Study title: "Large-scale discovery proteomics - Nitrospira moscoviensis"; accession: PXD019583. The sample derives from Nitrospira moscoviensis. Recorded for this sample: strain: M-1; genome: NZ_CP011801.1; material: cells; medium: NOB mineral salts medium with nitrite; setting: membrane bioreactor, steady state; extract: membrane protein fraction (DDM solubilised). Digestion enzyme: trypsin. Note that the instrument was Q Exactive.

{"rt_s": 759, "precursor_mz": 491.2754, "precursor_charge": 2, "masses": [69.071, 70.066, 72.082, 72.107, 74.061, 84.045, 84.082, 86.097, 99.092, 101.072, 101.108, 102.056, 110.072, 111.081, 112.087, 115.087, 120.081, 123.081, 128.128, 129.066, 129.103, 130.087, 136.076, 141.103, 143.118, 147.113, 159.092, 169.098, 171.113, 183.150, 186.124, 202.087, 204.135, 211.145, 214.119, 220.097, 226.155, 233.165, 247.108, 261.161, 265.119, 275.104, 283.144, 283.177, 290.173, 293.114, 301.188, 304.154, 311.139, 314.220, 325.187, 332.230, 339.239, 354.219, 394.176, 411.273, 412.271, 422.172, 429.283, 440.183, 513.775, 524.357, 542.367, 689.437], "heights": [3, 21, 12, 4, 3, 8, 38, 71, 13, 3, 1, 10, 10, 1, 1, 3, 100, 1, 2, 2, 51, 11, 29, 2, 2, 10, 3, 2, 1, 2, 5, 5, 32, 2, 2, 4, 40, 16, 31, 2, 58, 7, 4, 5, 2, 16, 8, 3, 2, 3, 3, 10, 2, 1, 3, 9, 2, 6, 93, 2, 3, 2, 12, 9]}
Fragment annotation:
- 147.113: y1 +K
- 204.135: y2 +G
- 332.230: y3 +K
- 429.283: y4 +P
- 542.367: y5 +I
- 689.437: y6 +F
- 293.114: b2 +EY
- 440.183: b3 +F
- 129.103: y1-H2O
- 130.087: y1-NH3
- 186.124: y2-H2O
- 314.220: y3-H2O
- 411.273: y4-H2O
- 275.104: b2-H2O
- 422.172: b3-H2O
- 102.056: a1
- 265.119: a2
- 183.150: int. IP-CO
- 211.145: int. IP
- 226.155: int. PK
- 233.165: int. FI-CO
- 261.161: int. FI
- 283.144: int. YF-CO
- 283.177: int. PKG
- 311.139: int. YF
- 339.239: int. IPK
- 70.066: immonium P
- 84.045: immonium E-H2O
- 84.082: immonium K-NH3
- 86.097: immonium L/I
- 101.108: immonium K
- 120.081: immonium F
- 136.076: immonium Y
Top candidate: EYFIPKGK (0.99)
Formula: C48H72N10O12 | Explained intensity: 84% | Backbone bonds with an ion: 6 of 7 | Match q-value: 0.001 | Protein match: DNA-directed RNA polymerase subunit beta' (rpoC, A0A0K2G9J9) | Neutral mass: 980.536 Da | Order taken from the database: E1-Y2